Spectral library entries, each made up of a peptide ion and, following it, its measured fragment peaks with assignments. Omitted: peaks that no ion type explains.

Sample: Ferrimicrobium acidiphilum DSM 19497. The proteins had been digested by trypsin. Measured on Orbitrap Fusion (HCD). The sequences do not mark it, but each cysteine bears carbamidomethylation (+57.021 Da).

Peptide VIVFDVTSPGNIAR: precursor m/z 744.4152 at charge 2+
175.12 (I=3) (y1+)
185.16 (I=31) (a2+)
213.16 (I=60) (b2+)
219.15 (I=7) (internal-VF-CO)
246.16 (I=2) (y2+)
247.14 (I=4) (internal-VF)
263.10 (I=4) (internal-FD)
312.23 (I=22) (b3+)
360.23 (I=2) (internal-IVF)
362.17 (I=22) (internal-VFD)
459.30 (I=4) (b4+)
461.24 (I=8) (internal-VFDV)
475.26 (I=6) (internal-IVFD)
530.31 (I=2) (y5+)
546.33 (I=2) (a5+)
574.33 (I=12) (b5+)
610.33 (I=3) (y6-NH3+)
627.36 (I=48) (y6+)
673.39 (I=2) (b6+)
714.39 (I=43) (y7+)
815.44 (I=100) (y8+)
914.51 (I=44) (y9+)
1011.52 (I=2) (y10-H2O+)
1029.53 (I=65) (y10+)
1158.59 (I=3) (y11-H2O+)
1176.60 (I=86) (y11+)
1275.67 (I=51) (y12+)
Confidence: almost certain, 99%